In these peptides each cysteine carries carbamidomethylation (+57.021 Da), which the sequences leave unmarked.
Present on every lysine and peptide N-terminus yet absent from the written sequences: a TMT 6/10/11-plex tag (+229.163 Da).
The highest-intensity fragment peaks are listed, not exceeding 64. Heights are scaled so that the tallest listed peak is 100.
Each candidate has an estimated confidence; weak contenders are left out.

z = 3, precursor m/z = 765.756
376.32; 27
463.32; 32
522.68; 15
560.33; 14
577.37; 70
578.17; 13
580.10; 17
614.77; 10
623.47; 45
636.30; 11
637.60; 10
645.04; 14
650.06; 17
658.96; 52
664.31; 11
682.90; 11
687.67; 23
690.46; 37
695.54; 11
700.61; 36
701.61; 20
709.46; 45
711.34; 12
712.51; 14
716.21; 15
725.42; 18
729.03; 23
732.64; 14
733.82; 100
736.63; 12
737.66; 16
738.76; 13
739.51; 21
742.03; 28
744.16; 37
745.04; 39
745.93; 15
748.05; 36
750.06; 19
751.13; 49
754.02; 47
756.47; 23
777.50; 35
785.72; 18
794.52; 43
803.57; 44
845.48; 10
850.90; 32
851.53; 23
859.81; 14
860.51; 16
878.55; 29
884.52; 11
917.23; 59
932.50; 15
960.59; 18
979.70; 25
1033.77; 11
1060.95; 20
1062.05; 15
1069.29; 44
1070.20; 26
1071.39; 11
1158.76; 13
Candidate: SDRETLLNSATTSLNSK, very high
Matched intensity: 41% | Protein: T-complex protein 1 subunit delta (Cct4, P80315) | Position in protein: 158-174 | Protein's organism: Mus musculus | Neutral mass: 2294.246 Da | Specificity: one end was not made by the enzyme | Stretches of unproven order: S1-D2, R3-T5, L7-N8
Annotated peaks: [(577.37, "y3"), (917.23, "b15++"), (658.96, "b10++"), (623.47, "b9++"), (709.46, "b11++"), (803.57, "b13++"), (794.52, "b13-H2O++"), (690.46, "y4"), (777.50, "y5"), (463.32, "y2"), (878.55, "y6"), (376.32, "y1"), (979.70, "y7"), (739.51, "y12++"), (960.59, "b16++"), (650.06, "b10-H2O++"), (580.10, "b8++"), (932.50, "y15++"), (1158.76, "b8"), (578.17, "y3 iso1"), (682.90, "y11++")]

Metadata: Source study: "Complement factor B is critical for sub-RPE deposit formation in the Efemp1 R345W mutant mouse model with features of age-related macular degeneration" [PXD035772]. The sample was taken from Mus musculus. Digestion: trypsin. Fragmentation: CID; instrument: Orbitrap Fusion Lumos. Fragment masses are of low resolution, good to about 0.5 m/z.